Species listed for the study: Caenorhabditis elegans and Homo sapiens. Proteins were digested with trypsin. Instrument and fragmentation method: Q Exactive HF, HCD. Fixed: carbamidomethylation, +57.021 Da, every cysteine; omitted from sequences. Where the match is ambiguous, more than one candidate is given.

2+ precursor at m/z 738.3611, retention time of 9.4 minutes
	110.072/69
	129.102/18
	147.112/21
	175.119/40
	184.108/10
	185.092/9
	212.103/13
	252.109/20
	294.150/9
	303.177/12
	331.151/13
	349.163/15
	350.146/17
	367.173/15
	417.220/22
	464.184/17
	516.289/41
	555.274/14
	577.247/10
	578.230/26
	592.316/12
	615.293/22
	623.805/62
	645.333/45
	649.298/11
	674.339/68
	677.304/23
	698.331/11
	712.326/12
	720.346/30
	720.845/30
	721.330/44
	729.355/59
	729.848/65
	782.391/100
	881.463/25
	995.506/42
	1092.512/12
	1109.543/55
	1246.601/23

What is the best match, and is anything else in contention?
QTHNNVHEVNQR
Estimated probability: 99%
Next best: -

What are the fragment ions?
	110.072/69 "imm(H)"
	129.102/18 "?"
	147.112/21 "?"
	175.119/40 "y(1)+"
	184.108/10 "?"
	185.092/9 "?"
	212.103/13 "b(2)-H2O+"
	252.109/20 "HN internal"
	294.150/9 "?"
	303.177/12 "y(2)+"
	331.151/13 "?"
	349.163/15 "b(3)-H2O+"
	350.146/17 "b(3)-NH3+"
	367.173/15 "b(3)+"
	417.220/22 "y(3)+"
	464.184/17 "b(4)-NH3+"
	516.289/41 "y(4)+"
	555.274/14 "y(9)++"
	577.247/10 "b(5)-H2O+"
	578.230/26 "b(5)-NH3+"
	592.316/12 "?"
	615.293/22 "y(10)-NH3++"
	623.805/62 "y(10)++"
	645.333/45 "y(5)+"
	649.298/11 "?"
	674.339/68 "?"
	677.304/23 "b(6)-NH3+"
	698.331/11 "?"
	712.326/12 "?"
	720.346/30 "?"
	720.845/30 "?"
	721.330/44 "?"
	729.355/59 "p-H2O++"
	729.848/65 "p-NH3++"
	782.391/100 "y(6)+"
	881.463/25 "y(7)+"
	995.506/42 "y(8)+"
	1092.512/12 "y(9)-NH3+"
	1109.543/55 "y(9)+"
	1246.601/23 "y(10)+"

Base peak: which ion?
m/z 782.391 = y(6)+; the last 6 residues (HEVNQR), charge 1+.

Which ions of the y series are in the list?
y1, y2, y3, y4, y5, y6, y7, y8, y9 and y10.